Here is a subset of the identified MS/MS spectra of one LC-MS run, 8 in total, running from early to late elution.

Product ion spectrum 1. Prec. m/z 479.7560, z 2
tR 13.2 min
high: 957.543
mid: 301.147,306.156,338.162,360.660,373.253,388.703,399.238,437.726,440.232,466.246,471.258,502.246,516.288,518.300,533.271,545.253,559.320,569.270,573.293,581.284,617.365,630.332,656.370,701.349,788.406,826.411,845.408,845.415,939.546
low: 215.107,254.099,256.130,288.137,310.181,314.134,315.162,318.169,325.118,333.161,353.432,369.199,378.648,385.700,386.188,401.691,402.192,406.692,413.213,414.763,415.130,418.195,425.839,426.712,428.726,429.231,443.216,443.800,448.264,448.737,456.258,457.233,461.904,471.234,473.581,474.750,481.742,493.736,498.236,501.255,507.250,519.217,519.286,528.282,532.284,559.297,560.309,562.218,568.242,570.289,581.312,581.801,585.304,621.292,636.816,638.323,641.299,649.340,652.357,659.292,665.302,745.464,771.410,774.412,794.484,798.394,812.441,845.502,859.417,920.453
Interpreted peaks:
mz,ion
516.288,y(4)
630.332,y(5) +N
788.406,y(7) +SA
845.415,y(8) +G
443.216,b(5)
385.700,y(7)-H2O++
386.188,y(7)-NH3++
471.234,precursor-NH3++
Assignment: IGSANLNNR (prob. 90%)

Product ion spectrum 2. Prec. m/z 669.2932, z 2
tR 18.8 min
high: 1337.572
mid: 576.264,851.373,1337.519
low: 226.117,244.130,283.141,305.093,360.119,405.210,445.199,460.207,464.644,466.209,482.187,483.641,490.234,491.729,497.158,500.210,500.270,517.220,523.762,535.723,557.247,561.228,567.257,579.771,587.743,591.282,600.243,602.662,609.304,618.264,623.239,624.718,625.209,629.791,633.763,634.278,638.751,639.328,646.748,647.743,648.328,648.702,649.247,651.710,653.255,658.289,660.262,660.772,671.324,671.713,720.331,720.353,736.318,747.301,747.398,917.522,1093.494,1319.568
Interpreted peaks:
mz,ion
405.210,y(3) +TER
591.282,y(4) +W
720.331,y(5) +E
851.373,y(6) +M
490.234,y(7)++ +K
576.264,y(9)++ +GD
633.763,y(10)++ +D
618.264,b(6)
747.301,b(7) +E
567.257,y(9)-H2O++
600.243,b(6)-H2O
660.772,precursor-NH3++
Assignment: ADGDKMEWTER (prob. 99%)

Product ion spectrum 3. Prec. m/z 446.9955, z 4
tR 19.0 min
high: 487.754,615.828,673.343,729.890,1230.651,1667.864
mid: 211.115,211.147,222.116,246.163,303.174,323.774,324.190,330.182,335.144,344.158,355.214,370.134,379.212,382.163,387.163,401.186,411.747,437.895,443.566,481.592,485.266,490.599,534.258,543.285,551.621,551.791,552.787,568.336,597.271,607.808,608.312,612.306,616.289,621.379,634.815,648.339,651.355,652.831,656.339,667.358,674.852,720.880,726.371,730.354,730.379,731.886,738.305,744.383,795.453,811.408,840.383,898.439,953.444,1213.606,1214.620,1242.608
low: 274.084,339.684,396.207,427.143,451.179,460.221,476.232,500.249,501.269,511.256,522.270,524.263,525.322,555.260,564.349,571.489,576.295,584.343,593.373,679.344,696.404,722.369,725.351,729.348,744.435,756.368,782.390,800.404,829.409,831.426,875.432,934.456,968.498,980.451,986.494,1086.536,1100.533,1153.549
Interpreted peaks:
mz,ion
487.754,y(9)++
551.791,y(10)++ +Q
1230.651,y(11) +K
615.828,y(11)++
673.343,y(12)++ +D
729.890,y(13)++ +L
344.158,y(3)-NH3
829.409,y(7)-NH3
1213.606,y(11)-NH3
720.880,y(13)-H2O++
1667.864,y(15)-H2O
568.336,b(11)-H2O++
387.163,internal RDD
500.249,internal IRDD
Assignment: VQVLDKQGATIRDDAR (prob. 90%)

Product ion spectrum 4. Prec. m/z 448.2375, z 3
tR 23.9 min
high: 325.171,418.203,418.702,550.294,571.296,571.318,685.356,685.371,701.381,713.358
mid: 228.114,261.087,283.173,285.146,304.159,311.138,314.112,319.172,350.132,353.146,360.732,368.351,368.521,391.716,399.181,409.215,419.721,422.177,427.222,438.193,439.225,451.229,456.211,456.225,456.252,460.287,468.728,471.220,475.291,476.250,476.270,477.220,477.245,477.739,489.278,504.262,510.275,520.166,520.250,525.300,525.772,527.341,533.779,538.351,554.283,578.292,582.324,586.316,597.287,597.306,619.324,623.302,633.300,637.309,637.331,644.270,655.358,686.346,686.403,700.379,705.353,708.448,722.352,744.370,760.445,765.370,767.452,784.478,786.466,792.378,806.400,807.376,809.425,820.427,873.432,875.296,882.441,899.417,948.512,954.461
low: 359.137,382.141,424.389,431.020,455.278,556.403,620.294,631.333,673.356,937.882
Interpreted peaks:
mz,ion
475.291,y(5)
701.381,y(7) +PE
419.721,y(8)++ +H
477.245,y(9)++ +D
533.779,y(10)++ +L
586.316,y(6)-H2O
820.427,y(8)-H2O
468.728,y(9)-NH3++
525.772,b(9)-H2O++
Assignment: YILDHPETVAGK (prob. 90%)

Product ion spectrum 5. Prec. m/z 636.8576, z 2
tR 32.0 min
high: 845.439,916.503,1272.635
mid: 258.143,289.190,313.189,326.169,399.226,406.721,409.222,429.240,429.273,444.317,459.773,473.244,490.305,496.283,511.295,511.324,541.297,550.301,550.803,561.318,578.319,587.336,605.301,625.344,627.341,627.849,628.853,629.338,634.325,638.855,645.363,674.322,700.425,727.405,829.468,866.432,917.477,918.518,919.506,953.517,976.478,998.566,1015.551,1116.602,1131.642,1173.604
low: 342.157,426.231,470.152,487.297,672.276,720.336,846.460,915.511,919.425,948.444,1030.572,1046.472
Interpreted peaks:
mz,ion
587.336,y(5)
700.425,y(6) +I
829.468,y(7) +E
916.503,y(8) +S
1015.551,y(9) +V
1116.602,y(10) +T
258.143,b(3) +VGT
406.721,y(7)-NH3++
550.301,y(10)-NH3++
578.319,y(11)-H2O++
426.231,b(5)-H2O
627.849,precursor-H2O++
550.803,y(10)-NH3++ iso1
Assignment: VGTVSEITLEPK (prob. 99%)

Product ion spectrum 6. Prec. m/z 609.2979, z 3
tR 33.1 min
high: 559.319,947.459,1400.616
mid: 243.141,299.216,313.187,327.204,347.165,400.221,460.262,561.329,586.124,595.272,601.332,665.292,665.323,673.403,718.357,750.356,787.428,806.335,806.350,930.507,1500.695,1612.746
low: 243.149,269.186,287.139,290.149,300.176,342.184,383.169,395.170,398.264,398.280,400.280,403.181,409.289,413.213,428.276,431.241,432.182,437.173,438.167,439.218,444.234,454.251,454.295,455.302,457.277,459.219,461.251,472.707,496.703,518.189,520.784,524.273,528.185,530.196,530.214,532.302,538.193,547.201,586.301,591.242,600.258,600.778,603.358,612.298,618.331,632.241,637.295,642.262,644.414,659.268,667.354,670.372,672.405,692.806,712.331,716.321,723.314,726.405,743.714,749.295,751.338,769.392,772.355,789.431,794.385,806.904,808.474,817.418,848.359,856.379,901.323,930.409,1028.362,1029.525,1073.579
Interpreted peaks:
mz,ion
806.350,y(8)
665.292,y(13)++
1400.616,y(14) +A
750.356,y(15)++ +V
1612.746,y(16) +L
806.904,y(16)++
327.204,b(4)
287.139,y(2)-NH3
395.170,y(8)-NH3++
Assignment: GGVLVALSADHGGADMAER (prob. 90%)
Probable second peptide in the scan: GGGVC(cam)DIVLGDR [z=2] - y(2) 290.149, y(5) 559.319, y(6) 672.405, y(7) 787.428, y(8) 947.459

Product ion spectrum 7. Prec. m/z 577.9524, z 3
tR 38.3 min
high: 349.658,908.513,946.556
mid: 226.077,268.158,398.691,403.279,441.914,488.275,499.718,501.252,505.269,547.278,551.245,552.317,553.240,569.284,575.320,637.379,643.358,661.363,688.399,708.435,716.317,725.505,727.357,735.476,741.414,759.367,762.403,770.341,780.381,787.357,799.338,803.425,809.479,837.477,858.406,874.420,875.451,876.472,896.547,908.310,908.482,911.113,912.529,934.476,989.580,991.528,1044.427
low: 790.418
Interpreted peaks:
mz,ion
488.275,y(4)
575.320,y(5) +S
688.399,y(6) +L
803.425,y(7) +D
716.317,b(6)
787.357,b(7) +A
858.406,b(8) +A
349.658,b(6)-H2O++
770.341,b(7)-NH3
759.367,a(7)
Assignment: DRDELSAAADLSEAIR (prob. 90%)

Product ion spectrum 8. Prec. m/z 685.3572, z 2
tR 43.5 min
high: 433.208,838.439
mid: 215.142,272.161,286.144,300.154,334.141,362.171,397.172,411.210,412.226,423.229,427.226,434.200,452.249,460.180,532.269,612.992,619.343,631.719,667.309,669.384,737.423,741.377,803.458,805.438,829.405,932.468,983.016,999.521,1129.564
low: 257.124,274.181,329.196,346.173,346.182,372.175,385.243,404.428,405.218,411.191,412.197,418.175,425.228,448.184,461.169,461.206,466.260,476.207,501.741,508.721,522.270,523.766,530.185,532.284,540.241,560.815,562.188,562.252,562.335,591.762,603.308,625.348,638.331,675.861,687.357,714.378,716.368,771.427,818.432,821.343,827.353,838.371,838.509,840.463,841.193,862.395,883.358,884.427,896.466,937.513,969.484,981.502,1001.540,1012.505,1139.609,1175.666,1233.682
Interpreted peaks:
mz,ion
741.377,y(7)
838.439,y(8) +P
937.513,y(9) +V
362.171,b(3) +DVF
433.208,b(4) +A
532.284,b(5) +V
411.210,y(8)-NH3++
619.343,y(12)-NH3++
452.249,internal PGSPL
Assignment: DVFAVPGSPLDPR (prob. 90%)

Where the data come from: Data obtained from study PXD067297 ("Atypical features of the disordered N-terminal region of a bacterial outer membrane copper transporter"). Sample from Caulobacter vibrioides NA1000. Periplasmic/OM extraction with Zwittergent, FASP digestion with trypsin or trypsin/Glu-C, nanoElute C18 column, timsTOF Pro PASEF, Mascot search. Recorded for this sample: strain: NA1000; medium: PYE. Peptides were produced with trypsin as the protease. MS instrument: timsTOF Pro.